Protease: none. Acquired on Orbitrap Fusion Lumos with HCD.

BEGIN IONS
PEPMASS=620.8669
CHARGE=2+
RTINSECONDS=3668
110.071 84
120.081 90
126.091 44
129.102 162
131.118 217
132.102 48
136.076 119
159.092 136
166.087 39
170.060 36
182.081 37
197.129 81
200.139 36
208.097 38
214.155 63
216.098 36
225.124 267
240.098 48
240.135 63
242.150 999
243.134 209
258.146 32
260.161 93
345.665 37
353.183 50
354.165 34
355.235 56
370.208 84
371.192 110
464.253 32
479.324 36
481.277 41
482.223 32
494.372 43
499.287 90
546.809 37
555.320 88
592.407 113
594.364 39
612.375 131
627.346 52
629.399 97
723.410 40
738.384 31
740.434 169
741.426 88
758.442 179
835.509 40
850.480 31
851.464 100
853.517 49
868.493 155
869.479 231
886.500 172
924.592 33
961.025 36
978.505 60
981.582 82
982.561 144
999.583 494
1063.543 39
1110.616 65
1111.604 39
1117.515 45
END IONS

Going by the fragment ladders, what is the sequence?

From precursor m/z 620.8669 and charge 2+, the neutral mass comes to 1239.719 Da.

Start at 19.018 (water plus a proton) and follow the y series from the C-terminus:
y1 132.102: +113.084 = L/I
y2 260.161: +128.059 = Q
y? 629.399: +369.238 = a gap that this step does not resolve
y? 758.442: +129.043 = E
y? 886.500: +128.058 = Q
y? 999.583: +113.083 = L/I
Delta mass, final y ion to intact peptide (MH+): 241.14 = a mass that would fit L/I + Q

Reading from the N-terminal end, the b series starts at a proton (1.007):
b2 242.150: +241.143 = a mass that would fit L/I + Q
b3 355.235: +113.085 = L/I
b? 740.434: +385.199 = a gap that this step does not resolve
b? 853.517: +113.083 = L/I
b? 981.582: +128.065 = Q
Whole peptide (MH+, less water) minus the last b ion: 241.13 = a mass that would fit L/I + Q

Joining the ladders at b 740.434 and y 629.399: 128.10 = K

Reading, N- to C-terminus: [gap 241.143]LQEKLQQL (unresolved stretches are given as masses). L is written for L/I.

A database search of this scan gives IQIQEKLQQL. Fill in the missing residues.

241.143 = IQ (calculated 241.143)
Its calculated mass is 1239.719 Da, and the precursor gives 1239.719.

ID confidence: 99%
Ions assigned:
242.150  b2+
999.583  y8+
225.124  b2-NH3+
869.479  y7-NH3+
243.134  y2-NH3+
758.442  y6+
886.500  y7+
740.434  b6+
868.493  y7-H2O+
982.561  y8-NH3+
612.375  y5-NH3+
371.192  y3-NH3+
629.399  y5+
260.161  y2+
499.287  internal-IQEK
555.320  b9++
370.208  y3-H2O+
981.582  b8+
1110.616  y9-NH3+
214.155  a2+
240.135  internal-EK-H2O
355.235  b3+
853.517  b7+
132.102  y1+
723.410  b6-NH3+
835.509  b7-H2O+
546.809  b9-NH3++
258.146  internal-EK